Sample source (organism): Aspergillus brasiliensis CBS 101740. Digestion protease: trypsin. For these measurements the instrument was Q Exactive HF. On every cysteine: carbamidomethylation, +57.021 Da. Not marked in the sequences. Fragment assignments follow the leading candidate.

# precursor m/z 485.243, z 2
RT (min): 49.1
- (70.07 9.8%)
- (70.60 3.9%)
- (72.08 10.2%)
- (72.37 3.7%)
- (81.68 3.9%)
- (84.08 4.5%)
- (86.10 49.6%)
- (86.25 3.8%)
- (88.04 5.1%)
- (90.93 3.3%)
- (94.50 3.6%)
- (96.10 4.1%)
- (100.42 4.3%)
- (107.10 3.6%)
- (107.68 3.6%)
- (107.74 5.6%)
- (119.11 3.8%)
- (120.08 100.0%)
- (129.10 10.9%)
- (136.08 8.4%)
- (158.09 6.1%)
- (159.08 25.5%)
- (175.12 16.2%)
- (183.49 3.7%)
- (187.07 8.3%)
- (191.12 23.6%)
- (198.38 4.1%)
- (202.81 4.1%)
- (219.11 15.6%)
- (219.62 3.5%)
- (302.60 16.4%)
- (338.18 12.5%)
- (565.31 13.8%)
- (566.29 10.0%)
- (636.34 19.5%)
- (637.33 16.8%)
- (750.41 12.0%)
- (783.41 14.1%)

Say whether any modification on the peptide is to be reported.
Modifications to report: none.

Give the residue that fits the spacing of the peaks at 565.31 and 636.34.
Here the gap is 71.03, a match for alanine (A) with its residue mass of 71.04.

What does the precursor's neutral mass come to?
(m/z − 1.00728) × 2 = 968.471 Da.

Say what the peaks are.
- 175.12: y1
- 565.31: y4
- 636.34: y5
- 783.41: y6
- 187.07: b2
- 158.09: y1-NH3
- 88.04: a1
- 159.08: a2
- 191.12: int(AF-CO)
- 219.11: int(AF)
- 86.10: imm(L/I)
- 120.08: imm(F)
- 136.08: imm(Y)

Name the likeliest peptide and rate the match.
DAFANYIR
Chance of being right: 0.95

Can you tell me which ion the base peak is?
m/z: 120.08 | Ion: imm(F) | Description: the immonium ion of phenylalanine

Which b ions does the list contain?
b2.

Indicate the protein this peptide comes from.
Nudix hydrolase domain-containing protein (ASPBRDRAFT_117170, A0A1L9UY41), residues 290 to 297.

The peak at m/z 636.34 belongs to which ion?
The identity of the m/z 636.34 peak is y5: the last 5 residues (ANYIR), charge 1+.